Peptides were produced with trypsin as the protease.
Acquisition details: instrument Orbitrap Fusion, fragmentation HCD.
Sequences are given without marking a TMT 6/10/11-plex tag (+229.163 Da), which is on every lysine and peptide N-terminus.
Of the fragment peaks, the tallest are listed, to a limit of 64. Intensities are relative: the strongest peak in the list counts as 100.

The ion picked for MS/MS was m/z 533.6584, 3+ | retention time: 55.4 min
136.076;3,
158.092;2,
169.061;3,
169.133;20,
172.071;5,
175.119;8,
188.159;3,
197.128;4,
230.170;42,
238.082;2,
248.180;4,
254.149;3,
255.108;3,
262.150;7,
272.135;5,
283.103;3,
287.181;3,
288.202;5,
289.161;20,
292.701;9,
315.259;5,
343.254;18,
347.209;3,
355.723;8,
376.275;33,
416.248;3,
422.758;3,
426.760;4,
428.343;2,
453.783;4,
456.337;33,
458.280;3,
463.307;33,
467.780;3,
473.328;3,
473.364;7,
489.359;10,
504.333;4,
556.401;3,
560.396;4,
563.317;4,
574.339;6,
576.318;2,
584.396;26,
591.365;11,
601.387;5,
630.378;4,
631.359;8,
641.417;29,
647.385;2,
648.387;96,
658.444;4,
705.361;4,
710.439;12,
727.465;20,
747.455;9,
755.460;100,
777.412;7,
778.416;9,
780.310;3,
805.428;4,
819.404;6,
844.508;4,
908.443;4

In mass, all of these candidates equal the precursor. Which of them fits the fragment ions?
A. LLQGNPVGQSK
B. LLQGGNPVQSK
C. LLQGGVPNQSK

A - LLQGNPVGQSK.

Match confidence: 0.99
Assignments: [(755.46, "b5"), (648.39, "y4"), (230.17, "whole tag"), (376.28, "y1"), (456.34, "b2"), (463.31, "y2"), (641.42, "b4"), (584.40, "b3"), (169.13, "internal-PV-CO"), (727.47, "a5"), (343.25, "b1"), (591.37, "y3"), (747.46, "y5"), (631.36, "y4-NH3"), (574.34, "y3-NH3"), (315.26, "a1"), (172.07, "internal-GN"), (563.32, "y9-H2O²⁺"), (844.51, "y6"), (197.13, "internal-PV"), (630.38, "y4-H2O"), (287.18, "y3-H2O²⁺"), (422.76, "y6²⁺"), (254.15, "internal-PVG"), (556.40, "a3"), (428.34, "a2")]